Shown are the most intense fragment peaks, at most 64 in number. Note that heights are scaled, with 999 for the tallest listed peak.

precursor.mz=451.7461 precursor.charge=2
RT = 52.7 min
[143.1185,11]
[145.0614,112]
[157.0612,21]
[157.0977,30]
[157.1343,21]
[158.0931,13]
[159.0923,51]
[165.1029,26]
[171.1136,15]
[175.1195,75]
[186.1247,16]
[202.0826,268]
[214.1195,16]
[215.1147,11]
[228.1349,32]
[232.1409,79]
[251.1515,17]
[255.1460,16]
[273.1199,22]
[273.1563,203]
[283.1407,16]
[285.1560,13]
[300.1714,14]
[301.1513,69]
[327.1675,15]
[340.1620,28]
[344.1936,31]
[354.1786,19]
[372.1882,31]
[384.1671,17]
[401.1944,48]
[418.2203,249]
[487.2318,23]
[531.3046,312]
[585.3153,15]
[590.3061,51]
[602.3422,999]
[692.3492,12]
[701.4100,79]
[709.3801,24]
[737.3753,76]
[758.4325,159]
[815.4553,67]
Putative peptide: SGGVALWGR, probability 99%
Formula: C40H63N13O11
Theoretical neutral mass: 901.4770 Da
Explained intensity: 89%
Bonds covered: 8 of 8
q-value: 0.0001
Order taken from the database: none
Fragment assignments: y1 (175.12) | y2 (232.14) | y3 (418.22) | y4 (531.30) | y5 (602.34) | y6 (701.41) | y7 (758.43) | y8 (815.46) | b2 (145.06) | b3 (202.08) | b4 (301.15) | b5 (372.19) | y1-NH3 (158.09) | y2-NH3 (215.11) | y3-NH3 (401.19) | y5-NH3 (585.32) | b4-H2O (283.14) | b5-H2O (354.18) | a4 (273.16) | a5 (344.19) | VA-CO internal (143.12) | GV internal (157.10) | VA internal (171.11) | GGV internal (214.12) | GVA internal (228.13) | GGVA internal (285.16) | LW internal (300.17) | immonium W (159.09)

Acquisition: The sample was sourced from Chlamydomonas reinhardtii. Digestion: trypsin. Acquired on Orbitrap Exploris 480.